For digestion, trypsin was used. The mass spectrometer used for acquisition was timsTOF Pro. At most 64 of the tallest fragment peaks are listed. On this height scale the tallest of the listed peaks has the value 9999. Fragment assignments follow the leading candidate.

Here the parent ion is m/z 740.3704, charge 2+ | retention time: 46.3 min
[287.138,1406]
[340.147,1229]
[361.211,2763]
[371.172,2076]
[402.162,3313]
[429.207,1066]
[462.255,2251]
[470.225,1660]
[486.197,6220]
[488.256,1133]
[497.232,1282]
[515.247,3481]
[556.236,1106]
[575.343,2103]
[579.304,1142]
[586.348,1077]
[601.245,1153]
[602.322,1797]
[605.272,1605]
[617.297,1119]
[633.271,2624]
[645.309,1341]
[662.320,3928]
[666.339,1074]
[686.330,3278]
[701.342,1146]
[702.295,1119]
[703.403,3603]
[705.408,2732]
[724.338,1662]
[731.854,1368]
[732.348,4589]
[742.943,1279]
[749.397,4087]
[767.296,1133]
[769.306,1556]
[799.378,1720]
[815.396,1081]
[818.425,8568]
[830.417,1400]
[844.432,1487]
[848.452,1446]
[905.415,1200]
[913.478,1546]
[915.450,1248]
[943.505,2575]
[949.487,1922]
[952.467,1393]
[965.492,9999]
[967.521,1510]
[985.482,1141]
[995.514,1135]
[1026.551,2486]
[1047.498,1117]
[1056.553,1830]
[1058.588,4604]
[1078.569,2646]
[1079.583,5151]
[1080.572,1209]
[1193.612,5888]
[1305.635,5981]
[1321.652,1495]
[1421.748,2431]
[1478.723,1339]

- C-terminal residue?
  The residue is lysine (K).

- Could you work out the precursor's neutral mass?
  That works out to 1478.726 Da: (m/z − 1.00728) × 2.

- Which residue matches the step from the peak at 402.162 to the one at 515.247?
  The spacing of 113.085 matches leucine or isoleucine (L/I), whose residue mass is 113.084.

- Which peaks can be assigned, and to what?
  y3 +DVK (361.211); y4 +T (462.255); y5 +L (575.343); y6 +Q (703.403); y7 +D (818.425); y8 +F (965.492); y9 +L (1078.569); y10 +D (1193.612); y11 +Q (1321.652); b3 +SAQ (287.138); b4 +D (402.162); b5 +L (515.247); b6 +F (662.320); b8 +DQ (905.415); b5-H2O (497.232); precursor-NH3²⁺ (731.854)

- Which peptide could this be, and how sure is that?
  SAQDLFDQLTDVK
Reliability: 0.99